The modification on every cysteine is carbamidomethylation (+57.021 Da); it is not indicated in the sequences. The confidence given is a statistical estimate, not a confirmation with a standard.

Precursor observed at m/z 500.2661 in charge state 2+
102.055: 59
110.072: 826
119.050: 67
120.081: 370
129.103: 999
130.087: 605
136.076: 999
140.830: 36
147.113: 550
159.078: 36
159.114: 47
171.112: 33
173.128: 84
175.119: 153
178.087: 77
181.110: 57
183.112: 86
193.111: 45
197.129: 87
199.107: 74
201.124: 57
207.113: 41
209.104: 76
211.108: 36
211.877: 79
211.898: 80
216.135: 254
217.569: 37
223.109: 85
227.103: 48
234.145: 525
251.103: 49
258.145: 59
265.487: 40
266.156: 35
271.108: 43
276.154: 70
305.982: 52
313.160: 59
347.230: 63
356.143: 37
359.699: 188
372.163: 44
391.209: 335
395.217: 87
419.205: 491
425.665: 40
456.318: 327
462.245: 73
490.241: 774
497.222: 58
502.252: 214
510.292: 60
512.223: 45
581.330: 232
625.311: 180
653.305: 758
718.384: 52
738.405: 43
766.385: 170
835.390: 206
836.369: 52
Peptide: (-17.03)-QVAHAYISK (99%)
Molecular formula: C46H70N12O13; Error: -0.9 ppm; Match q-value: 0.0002; From protein: ATLF-like domain-containing protein (CD630_15970, Q186F3); Protein positions: 367-375; Organism: Clostridioides difficile; Precursor neutral mass: 998.518 Da
Ion assignments:
mz,ion
110.07,H immonium
129.10,y1-H2O
130.09,y1-NH3
136.08,Y immonium
147.11,y1
171.11,internal-VA
173.13,internal-IS-CO
181.11,internal-AH-CO
183.11,a2
201.12,internal-IS
209.10,internal-AH
211.11,b2
216.14,y2-H2O
234.15,y2
347.23,y3
359.70,y6 2+
391.21,a4
395.22,y7 2+
419.21,b4
462.25,a5
490.24,b5
510.29,y4
581.33,y5
625.31,a6
653.31,b6
718.38,y6
766.39,b7

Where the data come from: The sample was obtained from Clostridioides difficile 630. Sample conditions: strain: 630; material: spores; extract: total spore proteins, urea 8 M. The sample was digested using trypsin. MS2 spectra: HCD, acquired on Q Exactive HF.